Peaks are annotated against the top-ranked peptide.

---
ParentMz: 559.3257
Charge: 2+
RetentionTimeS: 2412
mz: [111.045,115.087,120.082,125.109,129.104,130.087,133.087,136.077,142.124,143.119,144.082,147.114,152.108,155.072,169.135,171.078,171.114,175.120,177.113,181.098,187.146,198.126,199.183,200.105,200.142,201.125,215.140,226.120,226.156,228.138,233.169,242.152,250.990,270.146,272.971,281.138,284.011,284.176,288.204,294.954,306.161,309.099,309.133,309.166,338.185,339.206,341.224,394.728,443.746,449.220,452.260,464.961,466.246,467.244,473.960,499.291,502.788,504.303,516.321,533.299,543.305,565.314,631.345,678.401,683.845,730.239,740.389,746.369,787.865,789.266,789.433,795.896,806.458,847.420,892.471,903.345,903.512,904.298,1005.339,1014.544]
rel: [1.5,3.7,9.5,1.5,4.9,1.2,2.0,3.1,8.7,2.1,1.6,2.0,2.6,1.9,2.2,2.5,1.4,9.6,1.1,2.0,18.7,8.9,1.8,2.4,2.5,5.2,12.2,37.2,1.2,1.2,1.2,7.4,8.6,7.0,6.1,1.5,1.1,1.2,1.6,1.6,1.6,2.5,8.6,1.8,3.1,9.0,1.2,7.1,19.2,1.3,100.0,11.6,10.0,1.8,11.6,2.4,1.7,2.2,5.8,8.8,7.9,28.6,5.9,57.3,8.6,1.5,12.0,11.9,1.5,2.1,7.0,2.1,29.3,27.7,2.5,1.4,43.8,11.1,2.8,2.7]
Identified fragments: 175.12 (y(1)), 338.19 (y(2)), 466.25 (y(3)), 565.31 (y(4)), 678.40 (y(5)), 806.46 (y(6)), 903.51 (y(7)), 452.26 (y(7)++), 502.79 (y(8)++), 215.14 (b(2)), 449.22 (y(3)-NH3), 789.43 (y(6)-NH3), 443.75 (y(7)-NH3++), 187.15 (a(2)), 198.13 (int PQ-CO), 200.14 (int VQ-CO), 226.12 (int PQ), 228.14 (int VQ), 242.15 (int QI), 339.21 (int PQI), 136.08 (immonium Y)
Sequences that fit:
1. LTPQIVQYR (confidence 99%)
Formula: C51H84N14O14; Calculated mass: 1116.6291 Da; Intensity explained: 61%; Bond coverage: 8 of 8; Species: Homo sapiens

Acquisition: Sampled organism(s): Homo sapiens. Fragmentation: HCD.